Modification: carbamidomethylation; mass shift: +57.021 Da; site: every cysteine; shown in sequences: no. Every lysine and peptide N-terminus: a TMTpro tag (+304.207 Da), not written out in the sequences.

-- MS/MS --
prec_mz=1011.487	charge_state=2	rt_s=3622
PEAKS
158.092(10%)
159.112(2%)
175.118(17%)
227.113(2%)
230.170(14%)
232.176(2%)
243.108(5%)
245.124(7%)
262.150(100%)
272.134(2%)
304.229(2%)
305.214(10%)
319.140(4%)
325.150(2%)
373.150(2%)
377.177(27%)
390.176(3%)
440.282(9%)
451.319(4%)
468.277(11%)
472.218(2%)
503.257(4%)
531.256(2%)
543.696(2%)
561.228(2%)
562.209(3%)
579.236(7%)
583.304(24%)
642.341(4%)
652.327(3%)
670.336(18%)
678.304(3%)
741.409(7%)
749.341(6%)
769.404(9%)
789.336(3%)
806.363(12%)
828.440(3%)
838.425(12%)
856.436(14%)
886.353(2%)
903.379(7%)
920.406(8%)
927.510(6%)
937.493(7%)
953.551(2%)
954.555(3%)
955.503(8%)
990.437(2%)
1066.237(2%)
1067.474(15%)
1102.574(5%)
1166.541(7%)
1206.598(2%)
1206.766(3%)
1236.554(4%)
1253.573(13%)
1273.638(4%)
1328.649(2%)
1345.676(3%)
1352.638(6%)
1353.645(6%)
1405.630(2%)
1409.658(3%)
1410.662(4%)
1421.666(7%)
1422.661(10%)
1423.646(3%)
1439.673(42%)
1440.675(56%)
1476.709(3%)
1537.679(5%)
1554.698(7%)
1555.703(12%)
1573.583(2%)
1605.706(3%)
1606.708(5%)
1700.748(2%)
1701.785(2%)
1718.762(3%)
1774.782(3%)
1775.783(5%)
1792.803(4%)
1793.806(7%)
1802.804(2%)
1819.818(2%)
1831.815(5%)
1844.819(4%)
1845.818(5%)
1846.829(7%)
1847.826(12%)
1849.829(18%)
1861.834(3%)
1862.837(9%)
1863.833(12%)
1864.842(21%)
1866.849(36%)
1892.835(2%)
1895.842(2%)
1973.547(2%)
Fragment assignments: 175.118: y1 +R, 262.150: y2 +S, 377.177: y3 +D, 579.236: y5 +SD, 678.304: y6 +V, 749.341: y7 +A, 806.363: y8 +G, 920.406: y9 +N, 1067.474: y10 +F, 1166.541: y11 +V, 1253.573: y12 +S, 1352.638: y13 +V, 1439.673: y14 +S, 1554.698: y15 +D, 468.277: b1 +Y, 583.304: b2 +D, 670.336: b3 +S, 769.404: b4 +V, 856.436: b5 +S, 955.503: b6 +V, 1102.574: b7 +F, 1273.638: b9 +NG, 158.092: y1-17, 245.124: y2-17, 561.228: y5-18, 562.209: y5-17, 789.336: y8-17, 903.379: y9-17, 1236.554: y12-17, 1421.666: y14-18, 1537.679: y15-17, 652.327: b3-18, 838.425: b5-18, 937.493: b6-18, 440.282: a1, 642.341: a3, 741.409: a4, 828.440: a5, 927.510: a6, 243.108: int(NGA), 319.140: int(FNG), 390.176: int(FNGA), 305.214: intact tag, 1353.645: y13 iso1, 1422.661: y14-18 iso1, 1440.675: y14 iso1, 1555.703: y15 iso1
Best hit: YDSVSVFNGAVSDDSR
Reliability: very strong, 99%
Modifications: only the fixed ones | Molecular formula: C80[13C]7H133N21[15N]2O32 | Calculated monoisotopic mass: 2020.9663 Da | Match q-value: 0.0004 | Protein: Procollagen C-endopeptidase enhancer 1 (PCOLCE, Q15113) | Protein positions: 215-230 | Observed mass: 2020.959 Da | Order not fixed by the main ion series: S12-D13

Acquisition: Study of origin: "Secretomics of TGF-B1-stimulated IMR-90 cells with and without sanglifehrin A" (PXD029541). The sample is from Homo sapiens. The sample: strain: IMR-90; material: lung fibroblast culture supernatant (secretome); method: TMT multiplexed, Orbitrap Fusion Lumos; extract: tryptic peptides. The protease used was trypsin.